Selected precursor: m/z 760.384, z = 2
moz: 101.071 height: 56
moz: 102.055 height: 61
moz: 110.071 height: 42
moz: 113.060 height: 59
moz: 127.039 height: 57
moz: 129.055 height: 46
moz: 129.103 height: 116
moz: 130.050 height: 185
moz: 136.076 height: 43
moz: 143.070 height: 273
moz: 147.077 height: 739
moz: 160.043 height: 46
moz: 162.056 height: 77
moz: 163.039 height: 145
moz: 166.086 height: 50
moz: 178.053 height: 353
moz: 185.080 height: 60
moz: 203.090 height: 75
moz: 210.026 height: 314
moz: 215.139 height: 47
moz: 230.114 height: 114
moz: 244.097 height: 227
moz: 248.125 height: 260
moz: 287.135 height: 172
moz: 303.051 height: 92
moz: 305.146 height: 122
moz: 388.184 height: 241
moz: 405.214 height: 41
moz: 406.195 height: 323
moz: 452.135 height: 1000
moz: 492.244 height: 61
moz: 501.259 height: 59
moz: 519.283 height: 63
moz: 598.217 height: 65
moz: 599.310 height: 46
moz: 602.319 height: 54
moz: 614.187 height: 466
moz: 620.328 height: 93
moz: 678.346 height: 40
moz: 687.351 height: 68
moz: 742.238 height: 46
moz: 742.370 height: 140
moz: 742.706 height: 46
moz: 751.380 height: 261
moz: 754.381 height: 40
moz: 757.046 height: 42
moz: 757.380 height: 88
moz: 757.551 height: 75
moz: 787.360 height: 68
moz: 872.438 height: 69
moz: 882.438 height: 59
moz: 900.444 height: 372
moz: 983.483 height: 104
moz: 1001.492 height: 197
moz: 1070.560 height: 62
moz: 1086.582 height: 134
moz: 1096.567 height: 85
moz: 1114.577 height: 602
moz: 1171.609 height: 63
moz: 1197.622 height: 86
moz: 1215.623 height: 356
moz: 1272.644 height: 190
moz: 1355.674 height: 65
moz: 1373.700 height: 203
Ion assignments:
mz,ion
101.07,imm. Q
102.06,a1
130.05,y1-NH3
147.08,y1
215.14,int. IT
230.11,y2-H2O
248.13,y2
287.14,y3-H2O
305.15,y3
388.18,y4-H2O
406.20,y4
492.24,b9-H2O(2+)
519.28,y5
599.31,b11-H2O(2+)
602.32,y6-H2O
620.33,y6
678.35,b13-H2O(2+)
687.35,b13(2+)
751.38,parent-H2O(2+)
787.36,b7
882.44,b8-H2O
900.44,b8
983.48,b9-H2O
1001.49,b9
1086.58,a10
1096.57,b10-H2O
1114.58,b10
1197.62,b11-H2O
1215.62,b11
1272.64,b12
1355.67,b13-H2O
1373.70,b13
Sequence: EGSEDRIITITGTQ
Conf.: confident
Intensity explained: 56% | Cleavages seen: 7 of 13 | Source protein: Heterogeneous nuclear ribonucleoprotein K (HNRNPK, P61978) | Location: 428-441 | Species: Homo sapiens | Order taken from the database: E1-I7

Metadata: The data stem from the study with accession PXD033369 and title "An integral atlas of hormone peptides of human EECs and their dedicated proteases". The sample originates from Homo sapiens. Recorded for this sample: genotype: CPE knockout. These are peptides measured without any protease digest. The measurements were made on Orbitrap Exploris 480.